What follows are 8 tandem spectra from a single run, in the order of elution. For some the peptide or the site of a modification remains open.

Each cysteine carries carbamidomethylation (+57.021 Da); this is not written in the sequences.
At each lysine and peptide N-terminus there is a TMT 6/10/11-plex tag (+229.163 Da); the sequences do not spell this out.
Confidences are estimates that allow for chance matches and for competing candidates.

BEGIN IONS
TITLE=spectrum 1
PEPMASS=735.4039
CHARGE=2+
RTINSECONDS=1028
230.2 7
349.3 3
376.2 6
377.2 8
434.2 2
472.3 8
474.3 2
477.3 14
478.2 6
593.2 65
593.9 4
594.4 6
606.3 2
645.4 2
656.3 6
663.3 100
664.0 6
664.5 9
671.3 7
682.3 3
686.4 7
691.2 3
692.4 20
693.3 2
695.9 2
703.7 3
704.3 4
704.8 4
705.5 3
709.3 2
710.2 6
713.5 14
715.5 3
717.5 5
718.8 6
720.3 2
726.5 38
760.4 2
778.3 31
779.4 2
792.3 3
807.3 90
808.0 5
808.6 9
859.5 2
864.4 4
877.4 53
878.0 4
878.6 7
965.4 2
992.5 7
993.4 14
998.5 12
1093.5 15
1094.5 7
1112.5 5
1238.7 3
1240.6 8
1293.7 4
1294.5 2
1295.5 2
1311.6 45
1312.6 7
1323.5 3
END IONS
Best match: FTDVN[+0.9840]GETK
Chance of being right: 0.99
Could also be: nothing close
Elemental formula: C59[13C]8H106N12[15N]2O22
Matched intensity: 67%
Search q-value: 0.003
Taxon: Escherichia coli
Marked peaks: 376.2 (y1), 477.3 (y2), 606.3 (y3), 663.3 (y4), 778.3 (y5), 877.4 (y6), 992.5 (y7), 1093.5 (y8), 377.2 (b1), 478.2 (b2), 593.2 (b3), 692.4 (b4), 807.3 (b5), 864.4 (b6), 993.4 (b7), 1094.5 (b8), 645.4 (y4-H2O), 760.4 (y5-H2O), 859.5 (y6-H2O), 349.3 (a1), 965.4 (a7), 726.5 (precursor-H2O^2), 693.3 (b4 iso1)

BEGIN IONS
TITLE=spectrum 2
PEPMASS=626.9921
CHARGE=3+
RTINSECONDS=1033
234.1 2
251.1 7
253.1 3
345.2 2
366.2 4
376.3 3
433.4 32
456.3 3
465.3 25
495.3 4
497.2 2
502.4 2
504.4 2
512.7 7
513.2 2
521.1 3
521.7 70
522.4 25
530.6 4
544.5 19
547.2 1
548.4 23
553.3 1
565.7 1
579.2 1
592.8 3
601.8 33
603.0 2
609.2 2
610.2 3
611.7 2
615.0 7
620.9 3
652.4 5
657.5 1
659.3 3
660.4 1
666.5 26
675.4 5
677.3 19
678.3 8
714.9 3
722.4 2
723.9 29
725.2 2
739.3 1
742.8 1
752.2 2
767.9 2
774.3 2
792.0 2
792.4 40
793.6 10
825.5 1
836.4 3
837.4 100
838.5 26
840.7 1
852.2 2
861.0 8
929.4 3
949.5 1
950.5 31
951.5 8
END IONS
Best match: DYTLDIHDEN[+0.9840]GK
Chance of being right: 0.99
Could also be: nothing close
Elemental formula: C76[13C]8H129N17[15N]2O29
Matched intensity: 79%
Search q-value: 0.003
Taxon: Escherichia coli
Marked peaks: 376.3 (y1), 433.4 (y2), 548.4 (y3), 677.3 (y4), 792.4 (y5), 929.4 (y6), 465.3 (y6^2), 521.7 (y7^2), 767.9 (y11^2), 722.4 (b4), 837.4 (b5), 950.5 (b6), 544.5 (b7^2), 601.8 (b8^2), 666.5 (b9^2), 723.9 (b10^2), 659.3 (y4-H2O), 660.4 (y4-H2O iso1), 678.3 (y4 iso1), 793.6 (y5 iso1), 838.5 (b5 iso1), 951.5 (b6 iso1)

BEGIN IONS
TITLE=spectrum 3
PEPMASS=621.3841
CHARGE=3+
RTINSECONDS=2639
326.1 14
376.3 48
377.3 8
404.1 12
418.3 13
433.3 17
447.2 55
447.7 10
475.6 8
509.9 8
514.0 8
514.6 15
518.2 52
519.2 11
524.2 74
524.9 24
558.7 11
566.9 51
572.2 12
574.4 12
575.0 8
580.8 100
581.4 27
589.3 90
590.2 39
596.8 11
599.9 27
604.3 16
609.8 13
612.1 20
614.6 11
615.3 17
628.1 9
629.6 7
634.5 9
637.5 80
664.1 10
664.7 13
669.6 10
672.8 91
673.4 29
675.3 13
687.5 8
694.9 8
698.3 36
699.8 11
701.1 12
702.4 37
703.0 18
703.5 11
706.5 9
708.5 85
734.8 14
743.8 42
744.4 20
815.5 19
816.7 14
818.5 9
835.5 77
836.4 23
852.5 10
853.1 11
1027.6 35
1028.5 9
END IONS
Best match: LGLANHPDLIAAAK
Chance of being right: 0.99
Could also be: nothing close
Elemental formula: C79[13C]8H146N20[15N]2O22
Matched intensity: 65%
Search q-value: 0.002
Taxon: Escherichia coli
Marked peaks: 376.3 (y1), 447.2 (y2), 518.2 (y3), 589.3 (y4), 702.4 (y5), 815.5 (y6), 1027.6 (y8), 514.6 (y8^2), 675.3 (y11^2), 698.3 (b5), 835.5 (b6), 418.3 (b6^2), 524.2 (b8^2), 580.8 (b9^2), 637.5 (b10^2), 672.8 (b11^2), 708.5 (b12^2), 743.8 (b13^2), 377.3 (y1 iso1), 519.2 (y3 iso1), 590.2 (y4 iso1), 836.4 (b6 iso1), 1028.5 (y8 iso1)

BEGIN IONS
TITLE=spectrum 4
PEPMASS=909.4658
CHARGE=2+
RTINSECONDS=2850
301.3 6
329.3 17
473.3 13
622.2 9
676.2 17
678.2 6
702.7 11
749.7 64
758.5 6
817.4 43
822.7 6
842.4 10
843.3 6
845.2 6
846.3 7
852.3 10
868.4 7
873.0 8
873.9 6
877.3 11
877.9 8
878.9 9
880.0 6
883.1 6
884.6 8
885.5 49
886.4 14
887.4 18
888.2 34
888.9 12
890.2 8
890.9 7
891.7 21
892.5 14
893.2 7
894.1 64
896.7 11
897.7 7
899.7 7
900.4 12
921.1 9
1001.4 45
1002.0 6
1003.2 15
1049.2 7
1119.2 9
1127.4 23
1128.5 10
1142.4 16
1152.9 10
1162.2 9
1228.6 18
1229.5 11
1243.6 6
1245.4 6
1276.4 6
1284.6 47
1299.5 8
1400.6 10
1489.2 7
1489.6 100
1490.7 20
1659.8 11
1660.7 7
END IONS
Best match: VPFEDLPDEEVGSR
Chance of being right: 0.99
Could also be: nothing close
Elemental formula: C77[13C]4H125N18[15N]O28
Matched intensity: 35%
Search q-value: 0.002
Taxon: Escherichia coli
Marked peaks: 676.2 (y6), 888.2 (y8), 1001.4 (y9), 1245.4 (y11), 1489.6 (y13), 329.3 (b1), 817.4 (b5), 1142.4 (b8), 1400.6 (b10), 1228.6 (y11-NH3), 1243.6 (a9), 900.4 (precursor-H2O^2), 1229.5 (y11-NH3 iso1), 1490.7 (y13 iso1)

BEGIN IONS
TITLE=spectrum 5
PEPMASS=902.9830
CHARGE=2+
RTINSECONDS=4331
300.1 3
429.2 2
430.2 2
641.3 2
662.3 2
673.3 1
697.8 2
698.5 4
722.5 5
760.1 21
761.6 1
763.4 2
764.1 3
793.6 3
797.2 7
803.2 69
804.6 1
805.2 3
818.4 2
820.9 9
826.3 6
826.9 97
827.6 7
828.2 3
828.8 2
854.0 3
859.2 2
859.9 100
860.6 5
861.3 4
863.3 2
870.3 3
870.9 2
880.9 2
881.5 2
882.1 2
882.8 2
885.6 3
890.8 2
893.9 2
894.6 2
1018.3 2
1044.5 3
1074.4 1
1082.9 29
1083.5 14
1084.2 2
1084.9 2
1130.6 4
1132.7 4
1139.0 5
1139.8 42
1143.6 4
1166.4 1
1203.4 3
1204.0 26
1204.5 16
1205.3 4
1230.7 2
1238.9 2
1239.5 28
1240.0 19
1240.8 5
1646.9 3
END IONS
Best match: ENSLWQGVPNYLR
Chance of being right: 0.40
Could also be: nothing close
Marked peaks: 662.3 (y5), 1132.7 (y9), 859.9 (b5), 1044.5 (b7), 1143.6 (b8), 1240.8 (b9)

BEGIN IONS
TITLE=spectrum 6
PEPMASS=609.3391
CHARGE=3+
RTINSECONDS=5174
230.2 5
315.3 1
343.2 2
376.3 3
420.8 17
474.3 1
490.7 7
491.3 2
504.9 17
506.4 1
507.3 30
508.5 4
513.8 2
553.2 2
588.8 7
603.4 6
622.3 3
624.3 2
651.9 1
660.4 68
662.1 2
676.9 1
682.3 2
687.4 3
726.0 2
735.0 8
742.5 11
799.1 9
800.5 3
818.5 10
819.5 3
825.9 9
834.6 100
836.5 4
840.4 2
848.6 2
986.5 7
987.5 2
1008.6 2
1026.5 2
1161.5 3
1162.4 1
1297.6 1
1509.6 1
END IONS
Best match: IMNVLGEPVDMK with a sodium ion in place of a proton (+21.982 Da) (unlocalised)
Chance of being right: 0.90
Could also be: nothing close
Taxon: Escherichia coli
Marked peaks: 376.3 (y1), 507.3 (y2), 622.3 (y3), 818.5 (y5), 1026.5 (y7), 742.5 (y11^2), 343.2 (b1), 474.3 (b2), 687.4 (b4), 1008.6 (b7), 660.4 (b10^2), 726.0 (b11^2), 504.9 (b7^2 or y7-H2O^2), 508.5 (y2 iso1), 819.5 (y5 iso1)

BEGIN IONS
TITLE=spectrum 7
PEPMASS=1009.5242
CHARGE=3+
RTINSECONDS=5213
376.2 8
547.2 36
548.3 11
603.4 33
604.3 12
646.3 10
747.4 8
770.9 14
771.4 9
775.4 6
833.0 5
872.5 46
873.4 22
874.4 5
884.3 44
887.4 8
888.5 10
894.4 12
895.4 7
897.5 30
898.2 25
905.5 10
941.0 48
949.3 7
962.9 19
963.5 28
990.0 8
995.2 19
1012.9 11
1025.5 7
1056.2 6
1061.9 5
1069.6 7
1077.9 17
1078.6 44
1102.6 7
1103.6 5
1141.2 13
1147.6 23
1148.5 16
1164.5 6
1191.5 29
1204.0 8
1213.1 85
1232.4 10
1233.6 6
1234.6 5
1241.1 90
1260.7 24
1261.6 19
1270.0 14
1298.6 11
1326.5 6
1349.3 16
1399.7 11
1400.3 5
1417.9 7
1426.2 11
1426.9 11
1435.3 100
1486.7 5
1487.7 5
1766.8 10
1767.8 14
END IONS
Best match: TTDVTGTIELPEGVEMVMPGDNIK with a sodium ion in place of a proton (+21.982 Da); the site is not settled
Chance of being right: 0.90
Could also be: nothing close
Taxon: Escherichia coli
Marked peaks: 376.2 (y1), 603.4 (y3), 775.4 (y5), 872.5 (y6), 1102.6 (y8), 770.9 (y12^2), 1766.8 (y14), 884.3 (y14^2), 941.0 (y15^2), 1191.5 (y20^2), 1241.1 (y21^2), 1298.6 (y22^2), 547.2 (b3), 646.3 (b4), 747.4 (b5), 905.5 (b7), 1147.6 (b9), 1260.7 (b10), 1486.7 (b12), 897.5 (b15^2), 962.9 (b16^2), 1012.9 (b17^2), 1077.9 (b18^2), 1213.1 (b21^2), 1270.0 (b22^2), 887.4 (b7-H2O), 888.5 (b15-H2O^2), 548.3 (b3 iso1), 604.3 (y3 iso1), 873.4 (y6 iso1), 1103.6 (y8 iso1), 1148.5 (b9 iso1), 1261.6 (b10 iso1), 1487.7 (b12 iso1)

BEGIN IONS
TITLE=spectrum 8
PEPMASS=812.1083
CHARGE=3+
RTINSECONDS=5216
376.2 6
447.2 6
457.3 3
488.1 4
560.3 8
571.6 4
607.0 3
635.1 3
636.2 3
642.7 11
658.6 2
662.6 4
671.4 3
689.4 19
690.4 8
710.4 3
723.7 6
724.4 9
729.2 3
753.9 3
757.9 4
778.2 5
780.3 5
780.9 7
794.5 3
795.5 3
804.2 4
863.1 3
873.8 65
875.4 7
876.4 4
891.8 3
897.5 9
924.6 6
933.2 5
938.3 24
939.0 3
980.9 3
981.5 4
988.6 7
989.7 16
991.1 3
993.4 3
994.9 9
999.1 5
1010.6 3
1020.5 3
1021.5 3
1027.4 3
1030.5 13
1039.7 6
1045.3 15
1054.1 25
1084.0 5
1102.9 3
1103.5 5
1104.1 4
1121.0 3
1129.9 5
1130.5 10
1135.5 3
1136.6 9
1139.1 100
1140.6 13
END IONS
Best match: VQNASYQVAAYLADEIAK with a sodium ion in place of a proton (+21.982 Da); the site is not settled
Chance of being right: 0.90
Could also be: nothing close
Marked peaks: 376.2 (y1), 447.2 (y2), 560.3 (y3), 689.4 (y4), 897.5 (y6), 1010.6 (y7), 989.7 (y16^2), 457.3 (b2), 1020.5 (b7), 873.8 (b14^2), 938.3 (b15^2), 994.9 (b16^2), 1030.5 (b17^2), 671.4 (y4-H2O), 875.4 (b6-NH3), 690.4 (y4 iso1), 876.4 (b6-NH3 iso1)

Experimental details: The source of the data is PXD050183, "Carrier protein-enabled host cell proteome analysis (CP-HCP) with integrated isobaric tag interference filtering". Source species: Escherichia coli. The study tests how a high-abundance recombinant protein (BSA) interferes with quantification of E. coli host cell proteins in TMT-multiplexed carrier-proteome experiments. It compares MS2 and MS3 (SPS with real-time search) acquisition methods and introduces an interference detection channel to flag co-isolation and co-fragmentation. Conditions of this sample: strain: DH5-alpha; material: cell lysate digest; medium: LB broth. The peptides come from proteins digested with trypsin. Spectra from Orbitrap Fusion, fragmentation method CID. Fragment m/z values are accurate only to about 0.5.